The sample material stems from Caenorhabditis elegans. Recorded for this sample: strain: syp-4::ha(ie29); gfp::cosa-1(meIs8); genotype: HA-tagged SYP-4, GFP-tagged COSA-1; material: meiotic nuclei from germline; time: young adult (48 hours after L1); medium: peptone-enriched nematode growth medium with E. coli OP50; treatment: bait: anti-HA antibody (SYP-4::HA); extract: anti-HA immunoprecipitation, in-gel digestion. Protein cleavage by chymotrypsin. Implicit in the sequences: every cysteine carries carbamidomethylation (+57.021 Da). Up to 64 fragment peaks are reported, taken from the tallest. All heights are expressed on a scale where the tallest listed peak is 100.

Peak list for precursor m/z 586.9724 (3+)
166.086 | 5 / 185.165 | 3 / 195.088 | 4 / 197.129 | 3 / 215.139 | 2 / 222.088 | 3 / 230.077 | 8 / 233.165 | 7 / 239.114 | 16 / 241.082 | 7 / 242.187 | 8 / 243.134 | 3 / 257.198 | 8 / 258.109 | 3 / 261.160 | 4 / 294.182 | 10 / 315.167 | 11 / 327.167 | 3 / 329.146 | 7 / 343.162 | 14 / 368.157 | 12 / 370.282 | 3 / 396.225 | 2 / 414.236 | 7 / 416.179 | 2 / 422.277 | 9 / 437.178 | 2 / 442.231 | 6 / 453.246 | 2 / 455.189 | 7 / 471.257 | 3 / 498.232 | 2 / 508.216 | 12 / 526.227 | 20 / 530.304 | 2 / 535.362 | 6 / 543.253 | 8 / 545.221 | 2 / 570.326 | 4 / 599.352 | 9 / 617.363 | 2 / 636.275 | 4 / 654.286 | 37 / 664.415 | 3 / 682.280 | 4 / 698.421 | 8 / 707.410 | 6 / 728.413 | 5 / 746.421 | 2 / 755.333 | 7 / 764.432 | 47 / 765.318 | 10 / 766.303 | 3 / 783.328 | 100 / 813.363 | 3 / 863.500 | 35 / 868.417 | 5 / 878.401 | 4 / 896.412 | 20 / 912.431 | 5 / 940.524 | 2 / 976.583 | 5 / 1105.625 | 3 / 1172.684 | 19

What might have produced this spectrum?
* THESAQEIVGGDLKKF: 99%

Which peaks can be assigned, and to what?
y1 166.086 | int EI-CO 215.139 | int GGD 230.077 | b2 239.114 | int LK 242.187 | int EI 243.134 | int KK 257.198 | int QE 258.109 | y2 294.182 | int AQE 329.146 | int GGDL 343.162 | b3 368.157 | int LKK 370.282 | int GDLK 414.236 | int ESAQ 416.179 | y3 422.277 | b4-H2O 437.178 | int AQEI 442.231 | b4 455.189 | a5 498.232 | b5-H2O 508.216 | b5 526.227 | y4 535.362 | b6-H2O 636.275 | b6 654.286 | y6 707.410 | y7-H2O 746.421 | a7 755.333 | y7 764.432 | b7-H2O 765.318 | b7-NH3 766.303 | b7 783.328 | y8 863.500 | a8 868.417 | b8-H2O 878.401 | b8 896.412 | y9 976.583 | y10 1105.625

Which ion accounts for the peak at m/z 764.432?
The signal at m/z 764.432 corresponds to y7, namely the last 7 residues (GGDLKKF), charge 1+.

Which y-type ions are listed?
y1, y2, y3, y4, y6, y7, y8, y9 and y10.

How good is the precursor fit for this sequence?
The calculated m/z comes out at 586.9722, for an error of +0.3 ppm.

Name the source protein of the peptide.
Protein disulfide-isomerase 1 (pdi-1, Q17967), residues 241 to 256.